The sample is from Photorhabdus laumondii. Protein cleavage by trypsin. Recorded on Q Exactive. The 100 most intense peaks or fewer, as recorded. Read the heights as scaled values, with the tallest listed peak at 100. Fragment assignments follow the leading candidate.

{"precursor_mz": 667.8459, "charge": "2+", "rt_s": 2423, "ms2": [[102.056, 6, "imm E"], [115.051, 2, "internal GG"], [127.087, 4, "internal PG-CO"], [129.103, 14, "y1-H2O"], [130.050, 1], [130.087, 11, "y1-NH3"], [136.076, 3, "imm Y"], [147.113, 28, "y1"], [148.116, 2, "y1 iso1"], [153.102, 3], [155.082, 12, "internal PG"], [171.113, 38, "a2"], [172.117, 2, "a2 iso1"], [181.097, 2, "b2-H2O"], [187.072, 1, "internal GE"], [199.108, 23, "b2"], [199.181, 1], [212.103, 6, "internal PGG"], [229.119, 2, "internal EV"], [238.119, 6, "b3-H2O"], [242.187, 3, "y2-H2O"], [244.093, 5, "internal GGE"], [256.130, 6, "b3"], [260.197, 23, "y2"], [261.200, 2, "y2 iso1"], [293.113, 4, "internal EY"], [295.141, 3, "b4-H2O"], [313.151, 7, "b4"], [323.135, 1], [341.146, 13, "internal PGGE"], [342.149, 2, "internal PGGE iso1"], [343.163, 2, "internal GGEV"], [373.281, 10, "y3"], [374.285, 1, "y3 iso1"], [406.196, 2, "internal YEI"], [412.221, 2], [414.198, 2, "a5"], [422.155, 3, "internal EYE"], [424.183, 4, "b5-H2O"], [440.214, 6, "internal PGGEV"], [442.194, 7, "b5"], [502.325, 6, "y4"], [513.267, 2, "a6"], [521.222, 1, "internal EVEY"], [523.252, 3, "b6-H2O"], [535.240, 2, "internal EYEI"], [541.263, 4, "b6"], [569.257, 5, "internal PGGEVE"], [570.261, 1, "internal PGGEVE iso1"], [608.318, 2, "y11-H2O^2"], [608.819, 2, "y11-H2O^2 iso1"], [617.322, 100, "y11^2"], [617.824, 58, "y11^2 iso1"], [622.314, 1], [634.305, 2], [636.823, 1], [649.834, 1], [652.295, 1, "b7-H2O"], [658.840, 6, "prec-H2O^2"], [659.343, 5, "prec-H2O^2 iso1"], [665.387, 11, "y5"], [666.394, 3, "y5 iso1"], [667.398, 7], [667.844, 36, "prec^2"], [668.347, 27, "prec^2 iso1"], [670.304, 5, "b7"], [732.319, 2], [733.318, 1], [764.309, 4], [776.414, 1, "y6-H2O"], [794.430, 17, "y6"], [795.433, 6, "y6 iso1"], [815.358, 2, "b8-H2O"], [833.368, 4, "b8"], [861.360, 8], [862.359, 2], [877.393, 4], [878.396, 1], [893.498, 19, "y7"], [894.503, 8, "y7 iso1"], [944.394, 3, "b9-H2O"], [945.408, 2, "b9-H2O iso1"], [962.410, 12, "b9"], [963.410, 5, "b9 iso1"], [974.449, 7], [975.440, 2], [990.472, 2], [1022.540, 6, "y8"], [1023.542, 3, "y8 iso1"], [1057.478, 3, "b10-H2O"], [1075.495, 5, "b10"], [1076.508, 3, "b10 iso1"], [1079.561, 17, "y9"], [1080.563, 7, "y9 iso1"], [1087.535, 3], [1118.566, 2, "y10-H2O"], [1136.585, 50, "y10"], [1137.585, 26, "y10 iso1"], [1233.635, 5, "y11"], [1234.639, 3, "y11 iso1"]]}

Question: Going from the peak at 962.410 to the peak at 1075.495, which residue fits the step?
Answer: The match is leucine or isoleucine (L/I): gap 113.085, residue mass 113.084.

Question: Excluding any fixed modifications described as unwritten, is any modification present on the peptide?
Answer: The answer is no.

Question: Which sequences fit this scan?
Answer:
#1 TPGGEVEYEILK - 99%

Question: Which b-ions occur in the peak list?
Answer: b2, b3, b4, b5, b6, b7, b8, b9 and b10.

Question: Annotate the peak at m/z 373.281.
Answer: The signal at m/z 373.281 is annotated y3: the last 3 residues (ILK), charge 1+.